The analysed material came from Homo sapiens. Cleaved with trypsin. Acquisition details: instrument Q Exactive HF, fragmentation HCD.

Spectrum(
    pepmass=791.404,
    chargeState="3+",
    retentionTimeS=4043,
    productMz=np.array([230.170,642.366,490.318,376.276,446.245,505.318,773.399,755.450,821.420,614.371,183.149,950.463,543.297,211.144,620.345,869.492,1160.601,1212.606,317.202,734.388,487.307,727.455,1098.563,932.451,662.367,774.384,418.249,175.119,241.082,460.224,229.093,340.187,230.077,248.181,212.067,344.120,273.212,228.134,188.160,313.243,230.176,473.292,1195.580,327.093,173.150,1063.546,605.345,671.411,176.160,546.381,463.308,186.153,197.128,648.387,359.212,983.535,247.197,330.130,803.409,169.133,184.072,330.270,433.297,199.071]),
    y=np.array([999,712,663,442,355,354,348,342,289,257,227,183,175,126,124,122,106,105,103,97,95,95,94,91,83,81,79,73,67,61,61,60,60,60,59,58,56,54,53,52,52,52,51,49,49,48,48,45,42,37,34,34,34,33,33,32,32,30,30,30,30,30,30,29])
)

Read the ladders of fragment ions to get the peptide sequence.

The neutral mass of the precursor (m/z 791.404, 3+) is 2371.190 Da.

y series from the C-terminal end, starting value H2O + H+ (19.018):
y1 376.276: +357.258 = K(+229.16)
y2 505.318: +129.042 = E
y3 620.345: +115.027 = D
y4 734.388: +114.043 = N
y5 821.420: +87.032 = S
y6 950.463: +129.043 = E
y7 1063.546: +113.083 = L/I
y8 1160.601: +97.055 = P
From the final y ion to the full peptide (MH+): 1211.60 = residues left unassigned

Stepping through the b ions from the N-terminus, beginning from a proton (1.007):
b1 317.202: +316.195 = S with the terminal +229.16
b2 446.245: +129.043 = E
b3 543.297: +97.052 = P
b4 642.366: +99.069 = V
b5 755.450: +113.084 = L/I
b6 869.492: +114.042 = N
b7 983.535: +114.043 = N
b8 1098.563: +115.028 = D
b9 1212.606: +114.043 = N

Calculated mass 2371.191 Da; matched peptide (tmt)-SEPVINNDNPLESNDEK(tmt). The ladders do not distinguish L from I.

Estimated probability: 99%
Explained peaks: 230.170 [whole tag], 642.366 [b4], 376.276 [y1], 446.245 [b2], 505.318 [y2], 755.450 [b5], 821.420 [y5], 614.371 [a4], 183.149 [int. PL-28], 950.463 [y6], 543.297 [b3], 211.144 [int. PL], 620.345 [y3], 869.492 [b6], 1160.601 [y8], 1212.606 [b9], 317.202 [b1], 734.388 [y4], 487.307 [y2-18], 727.455 [a5], 1098.563 [b8], 932.451 [y6-18], 418.249 [a2], 229.093 [int. NN], 340.187 [int. PLE], 230.077 [int. ND], 344.120 [int. NND], 228.134 [int. IN], 1195.580 [b9-17], 1063.546 [y7], 197.128 [int. PV], 983.535 [b7], 803.409 [y5-18], 169.133 [int. PV-28]